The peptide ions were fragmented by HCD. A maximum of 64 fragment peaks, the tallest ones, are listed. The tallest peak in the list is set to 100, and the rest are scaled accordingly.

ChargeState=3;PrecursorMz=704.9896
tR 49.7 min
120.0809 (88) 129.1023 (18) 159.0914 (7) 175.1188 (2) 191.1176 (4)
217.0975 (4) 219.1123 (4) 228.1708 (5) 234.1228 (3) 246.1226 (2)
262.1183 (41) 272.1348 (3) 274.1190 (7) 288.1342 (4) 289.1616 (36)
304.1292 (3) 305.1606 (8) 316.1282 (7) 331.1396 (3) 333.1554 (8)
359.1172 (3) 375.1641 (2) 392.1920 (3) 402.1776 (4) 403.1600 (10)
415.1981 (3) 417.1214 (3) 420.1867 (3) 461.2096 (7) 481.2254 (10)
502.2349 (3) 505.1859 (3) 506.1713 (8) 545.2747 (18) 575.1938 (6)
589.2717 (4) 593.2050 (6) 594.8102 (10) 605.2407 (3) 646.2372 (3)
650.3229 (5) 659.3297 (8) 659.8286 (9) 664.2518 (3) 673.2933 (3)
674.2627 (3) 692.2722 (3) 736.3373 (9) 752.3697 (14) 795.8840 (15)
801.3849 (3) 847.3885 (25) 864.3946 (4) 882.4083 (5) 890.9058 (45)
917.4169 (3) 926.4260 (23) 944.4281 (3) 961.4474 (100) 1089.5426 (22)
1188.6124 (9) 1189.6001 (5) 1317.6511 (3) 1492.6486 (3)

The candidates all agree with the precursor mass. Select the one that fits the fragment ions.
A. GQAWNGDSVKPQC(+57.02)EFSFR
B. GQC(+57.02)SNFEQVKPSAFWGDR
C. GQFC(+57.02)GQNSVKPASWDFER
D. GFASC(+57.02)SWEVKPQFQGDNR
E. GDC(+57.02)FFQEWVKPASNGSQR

D, peptide GFASC(+57.02)SWEVKPQFQGDNR.

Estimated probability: 0.99
Peak identities: 120.0809 imm F | 159.0914 imm W | 175.1188 y1 | 191.1176 internal FA-CO | 219.1123 internal FA | 228.1708 internal VK | 246.1226 internal SW-CO | 272.1348 y2-NH3 | 274.1190 internal SW | 288.1342 internal WE-CO | 289.1616 y2 | 316.1282 internal WE | 333.1554 internal FQG | 403.1600 internal SWE | 415.1981 internal WEV | 461.2096 y4 | 481.2254 y8++ | 505.1859 b5-H2O | 545.2747 y9++ | 589.2717 y5 | 594.8102 y10++ | 650.3229 y11-H2O++ | 659.3297 y11++ | 659.8286 y11++ 13C | 673.2933 internal PQFQGD | 736.3373 y6 | 752.3697 y12++ | 795.8840 y13++ | 864.3946 y7 | 944.4281 y8-NH3 | 961.4474 y8 | 1089.5426 y9 | 1188.6124 y10 | 1317.6511 y11